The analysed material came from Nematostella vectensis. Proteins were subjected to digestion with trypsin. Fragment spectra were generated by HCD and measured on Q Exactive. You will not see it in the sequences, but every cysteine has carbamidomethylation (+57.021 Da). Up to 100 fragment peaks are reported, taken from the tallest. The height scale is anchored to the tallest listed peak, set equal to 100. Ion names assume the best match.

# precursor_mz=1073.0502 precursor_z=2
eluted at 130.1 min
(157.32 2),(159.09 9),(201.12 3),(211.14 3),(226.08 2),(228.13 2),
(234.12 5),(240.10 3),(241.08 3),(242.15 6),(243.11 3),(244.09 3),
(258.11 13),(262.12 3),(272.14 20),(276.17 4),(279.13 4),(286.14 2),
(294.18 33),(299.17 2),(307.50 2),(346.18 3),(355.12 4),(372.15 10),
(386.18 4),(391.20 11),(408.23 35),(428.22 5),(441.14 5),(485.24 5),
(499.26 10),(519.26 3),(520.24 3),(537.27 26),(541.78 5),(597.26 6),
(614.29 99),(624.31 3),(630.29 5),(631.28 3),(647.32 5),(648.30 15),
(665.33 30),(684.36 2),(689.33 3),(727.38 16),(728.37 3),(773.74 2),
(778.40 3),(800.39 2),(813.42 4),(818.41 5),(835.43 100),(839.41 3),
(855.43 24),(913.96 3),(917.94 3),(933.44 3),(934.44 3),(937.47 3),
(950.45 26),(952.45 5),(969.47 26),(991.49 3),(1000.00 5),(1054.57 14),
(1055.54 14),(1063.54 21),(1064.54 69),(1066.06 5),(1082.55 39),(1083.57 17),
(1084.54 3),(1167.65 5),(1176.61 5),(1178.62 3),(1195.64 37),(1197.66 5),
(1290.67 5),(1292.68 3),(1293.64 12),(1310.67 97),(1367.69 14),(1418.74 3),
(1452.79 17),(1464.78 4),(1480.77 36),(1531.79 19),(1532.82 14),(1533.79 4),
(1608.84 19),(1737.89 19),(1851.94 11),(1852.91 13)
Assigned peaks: EN-H2O internal (226.08) | NL internal (228.13) | NF-CO internal (234.12) | QE-H2O internal (240.10) | LQ internal (242.15) | QN internal (243.11) | EN internal (244.09) | QE internal (258.11) | NF internal (262.12) | b_2 (272.14) | y_2-H2O (276.17) | IDG internal (286.14) | y_2 (294.18) | GIQ internal (299.17) | QEN internal (372.15) | b_3 (386.18) | y_3-NH3 (391.20) | y_3 (408.23) | b_4 (499.26) | y_4-H2O (519.26) | y_4-NH3 (520.24) | y_4 (537.27) | b_9++ (541.78) | b_5-NH3 (597.26) | b_5 (614.29) | y_5-H2O (647.32) | y_5-NH3 (648.30) | y_5 (665.33) | b_12++ (684.36) | b_6 (727.38) | y_6 (778.40) | y_7-NH3 (818.41) | y_7 (835.43) | b_7 (855.43) | b_16-NH3++ (917.94) | y_8-NH3 (933.44) | y_8-NH3 13C (934.44) | y_8 (950.45) | b_8-NH3 (952.45) | b_8 (969.47) | b_17-NH3++ (991.49) | b_17++ (1000.00) | a_9 (1054.57) | y_9 (1063.54) | parent-NH3++ (1064.54) | b_9 (1082.55) | a_10 (1167.65) | b_10-NH3 (1178.62) | b_10 (1195.64) | y_11 (1290.67) | b_11-NH3 (1293.64) | b_11 (1310.67) | b_12 (1367.69) | y_12 (1418.74) | a_13 (1452.79) | b_13 (1480.77) | b_14 (1608.84) | b_15 (1737.89) | b_16 (1851.94)
Assignment: RDNLDLQNIIDGIQENFK - almost certain
Precursor mass error: -0.2 ppm
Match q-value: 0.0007
Protein match: Tetraspanin (NEMVEDRAFT_v1g106390, A7S6C1)
Residues: 132-149
Species: Nematostella vectensis
Neutral mass: 2144.086 Da
Residues whose order the peaks leave open: R1-D2